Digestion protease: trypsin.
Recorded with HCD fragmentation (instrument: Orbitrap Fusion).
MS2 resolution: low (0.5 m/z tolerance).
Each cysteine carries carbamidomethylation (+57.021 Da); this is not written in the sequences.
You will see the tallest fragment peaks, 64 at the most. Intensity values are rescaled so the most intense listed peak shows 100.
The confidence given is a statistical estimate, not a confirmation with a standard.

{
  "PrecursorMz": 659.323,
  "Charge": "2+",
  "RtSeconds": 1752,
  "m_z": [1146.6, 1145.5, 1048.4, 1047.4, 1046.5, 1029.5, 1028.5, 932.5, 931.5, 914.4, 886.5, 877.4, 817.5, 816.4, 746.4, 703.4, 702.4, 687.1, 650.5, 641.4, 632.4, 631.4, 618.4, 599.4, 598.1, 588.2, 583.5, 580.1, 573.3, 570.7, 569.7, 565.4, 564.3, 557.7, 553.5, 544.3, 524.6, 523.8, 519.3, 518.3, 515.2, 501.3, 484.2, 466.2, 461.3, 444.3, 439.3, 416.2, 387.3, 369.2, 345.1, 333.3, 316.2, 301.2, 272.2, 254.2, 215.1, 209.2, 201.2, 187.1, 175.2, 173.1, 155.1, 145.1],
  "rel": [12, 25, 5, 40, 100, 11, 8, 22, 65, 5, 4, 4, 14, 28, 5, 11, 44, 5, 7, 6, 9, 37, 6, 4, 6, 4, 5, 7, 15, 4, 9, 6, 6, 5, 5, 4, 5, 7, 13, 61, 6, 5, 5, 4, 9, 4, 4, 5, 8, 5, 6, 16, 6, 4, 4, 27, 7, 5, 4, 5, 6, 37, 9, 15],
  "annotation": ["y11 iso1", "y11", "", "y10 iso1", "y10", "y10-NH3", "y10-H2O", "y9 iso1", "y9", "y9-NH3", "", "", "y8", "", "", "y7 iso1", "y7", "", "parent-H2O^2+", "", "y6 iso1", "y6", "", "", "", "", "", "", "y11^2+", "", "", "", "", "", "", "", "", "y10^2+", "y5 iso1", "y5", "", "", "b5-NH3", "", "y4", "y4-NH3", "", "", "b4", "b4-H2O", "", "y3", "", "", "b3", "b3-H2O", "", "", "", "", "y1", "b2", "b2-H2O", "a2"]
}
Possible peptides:
#1 ATVDNN[Deamidated]ALGQGTR	low
#2 ATVDN[Deamidated]NALGQGTR	very low
Same sequence; the site is what is uncertain.